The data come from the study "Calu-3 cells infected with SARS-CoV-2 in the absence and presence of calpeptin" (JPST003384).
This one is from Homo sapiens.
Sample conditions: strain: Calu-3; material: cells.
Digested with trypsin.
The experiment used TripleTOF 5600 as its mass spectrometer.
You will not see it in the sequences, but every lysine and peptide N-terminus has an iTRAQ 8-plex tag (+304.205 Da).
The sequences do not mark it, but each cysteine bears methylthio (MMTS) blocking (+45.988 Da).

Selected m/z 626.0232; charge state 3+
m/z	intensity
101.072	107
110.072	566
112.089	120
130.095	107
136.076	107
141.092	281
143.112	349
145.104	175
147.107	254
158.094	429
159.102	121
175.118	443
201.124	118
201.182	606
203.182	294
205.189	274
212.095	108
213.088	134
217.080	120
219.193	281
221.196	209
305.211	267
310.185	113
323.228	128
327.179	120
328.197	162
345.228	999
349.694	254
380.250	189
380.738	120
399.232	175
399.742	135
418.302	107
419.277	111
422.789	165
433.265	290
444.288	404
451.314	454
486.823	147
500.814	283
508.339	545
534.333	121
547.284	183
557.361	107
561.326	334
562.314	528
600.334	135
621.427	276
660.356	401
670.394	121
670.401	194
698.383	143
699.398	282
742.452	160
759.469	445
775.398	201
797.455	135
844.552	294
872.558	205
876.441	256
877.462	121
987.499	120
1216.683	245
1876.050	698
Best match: RIANLQTDLSDGLR
ID confidence: 0.99
Formula: C72[13C]7H138N25[15N]O26 | Calculated mass: 1875.0481 Da | Intensity explained: 37% | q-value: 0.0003 | Species: Homo sapiens | Neutral mass: 1875.048 Da | Order not fixed by the main ion series: R1-N4, S10-D11, G12-L13
Interpreted peaks:
101.072	107	imm Q
110.072	566	unassigned
112.089	120	unassigned
130.095	107	unassigned
136.076	107	unassigned
141.092	281	unassigned
143.112	349	unassigned
145.104	175	unassigned
147.107	254	unassigned
158.094	429	y1-NH3
159.102	121	unassigned
175.118	443	y1
201.124	118	unassigned
201.182	606	unassigned
203.182	294	unassigned
205.189	274	unassigned
212.095	108	unassigned
213.088	134	unassigned
217.080	120	unassigned
219.193	281	unassigned
221.196	209	unassigned
305.211	267	cleaved tag
310.185	113	unassigned
323.228	128	unassigned
327.179	120	unassigned
328.197	162	y3-NH3
345.228	999	y3
349.694	254	unassigned
380.250	189	b4^2+
380.738	120	unassigned
399.232	175	unassigned
399.742	135	unassigned
418.302	107	unassigned
419.277	111	unassigned
422.789	165	unassigned
433.265	290	unassigned
444.288	404	unassigned
451.314	454	unassigned
486.823	147	unassigned
500.814	283	b6^2+
508.339	545	unassigned
534.333	121	unassigned
547.284	183	y5
557.361	107	b2-NH3
561.326	334	unassigned
562.314	528	unassigned
600.334	135	b8-NH3^2+
621.427	276	unassigned
660.356	401	y6
670.394	121	unassigned
670.401	194	unassigned
698.383	143	unassigned
699.398	282	unassigned
742.452	160	b4-NH3
759.469	445	b4
775.398	201	y7
797.455	135	unassigned
844.552	294	unassigned
872.558	205	b5
876.441	256	y8
877.462	121	unassigned
987.499	120	unassigned
1216.683	245	b8
1876.050	698	precursor